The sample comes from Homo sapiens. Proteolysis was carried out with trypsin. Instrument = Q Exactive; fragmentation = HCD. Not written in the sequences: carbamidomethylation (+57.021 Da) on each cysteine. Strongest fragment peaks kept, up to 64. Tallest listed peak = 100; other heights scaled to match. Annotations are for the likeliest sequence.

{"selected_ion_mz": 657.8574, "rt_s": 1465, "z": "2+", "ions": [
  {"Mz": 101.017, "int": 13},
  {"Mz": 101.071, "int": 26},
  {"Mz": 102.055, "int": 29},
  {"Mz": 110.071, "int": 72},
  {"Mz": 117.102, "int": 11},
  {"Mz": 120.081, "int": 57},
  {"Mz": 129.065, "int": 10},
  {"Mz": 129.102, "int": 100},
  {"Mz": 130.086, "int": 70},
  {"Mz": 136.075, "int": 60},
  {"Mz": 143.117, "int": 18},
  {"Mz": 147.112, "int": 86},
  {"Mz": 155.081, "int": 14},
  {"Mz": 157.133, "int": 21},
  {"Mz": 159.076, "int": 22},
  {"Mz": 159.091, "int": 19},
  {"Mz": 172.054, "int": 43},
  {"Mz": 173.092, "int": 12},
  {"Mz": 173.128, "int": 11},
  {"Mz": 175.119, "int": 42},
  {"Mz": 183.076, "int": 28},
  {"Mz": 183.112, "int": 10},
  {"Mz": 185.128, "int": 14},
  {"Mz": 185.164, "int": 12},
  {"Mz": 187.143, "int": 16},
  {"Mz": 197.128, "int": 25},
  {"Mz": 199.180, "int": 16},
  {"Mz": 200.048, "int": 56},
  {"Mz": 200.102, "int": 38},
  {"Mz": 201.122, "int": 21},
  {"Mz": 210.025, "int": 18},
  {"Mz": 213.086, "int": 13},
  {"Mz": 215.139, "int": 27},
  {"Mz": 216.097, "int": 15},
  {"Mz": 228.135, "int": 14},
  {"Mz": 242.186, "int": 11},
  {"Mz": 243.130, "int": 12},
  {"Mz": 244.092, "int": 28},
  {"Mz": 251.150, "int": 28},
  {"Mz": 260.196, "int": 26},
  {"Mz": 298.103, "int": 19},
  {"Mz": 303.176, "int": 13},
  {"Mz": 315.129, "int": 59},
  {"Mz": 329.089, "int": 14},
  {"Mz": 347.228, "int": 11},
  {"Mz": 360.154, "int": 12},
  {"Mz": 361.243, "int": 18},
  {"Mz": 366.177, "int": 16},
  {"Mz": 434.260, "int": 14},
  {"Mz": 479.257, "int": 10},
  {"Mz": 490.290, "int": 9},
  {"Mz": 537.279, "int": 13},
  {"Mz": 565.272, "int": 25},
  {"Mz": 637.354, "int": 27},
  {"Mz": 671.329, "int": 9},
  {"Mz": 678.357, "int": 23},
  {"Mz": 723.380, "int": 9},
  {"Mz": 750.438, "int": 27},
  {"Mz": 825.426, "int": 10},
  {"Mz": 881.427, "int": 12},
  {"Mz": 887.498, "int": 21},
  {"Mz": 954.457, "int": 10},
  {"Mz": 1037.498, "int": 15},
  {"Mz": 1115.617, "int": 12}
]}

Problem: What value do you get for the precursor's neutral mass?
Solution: It comes to 1313.700 Da, via (m/z − 1.00728) × 2.

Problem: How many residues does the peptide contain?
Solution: Residue count: 11.

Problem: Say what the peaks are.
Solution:
m/z 147.112: y1
m/z 260.196: y2
m/z 361.243: y3
m/z 490.290: y4
m/z 637.354: y5
m/z 750.438: y6
m/z 887.498: y7
m/z 1115.617: y9
m/z 200.102: b2
m/z 315.129: b3
m/z 565.272: b5
m/z 678.357: b6
m/z 825.426: b7
m/z 954.457: b8
m/z 129.102: y1-18
m/z 130.086: y1-17
m/z 242.186: y2-18
m/z 183.076: b2-17
m/z 298.103: b3-17
m/z 1037.498: b9-18
m/z 537.279: a5
m/z 187.143: int TL-28
m/z 197.128: int TL-18
m/z 215.139: int TL
m/z 216.097: int QD-28
m/z 244.092: int QD
m/z 251.150: int LH
m/z 366.177: int DLH
m/z 479.257: int DLHL
m/z 101.071: Imm-Q
m/z 102.055: Imm-E
m/z 110.071: Imm-H
m/z 120.081: Imm-F

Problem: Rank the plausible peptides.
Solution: AQDLHLFETLK
Confidence: firm
Other contenders: -

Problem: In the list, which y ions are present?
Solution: y1, y2, y3, y4, y5, y6, y7 and y9.

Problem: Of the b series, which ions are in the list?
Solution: b2, b3, b5, b6, b7 and b8.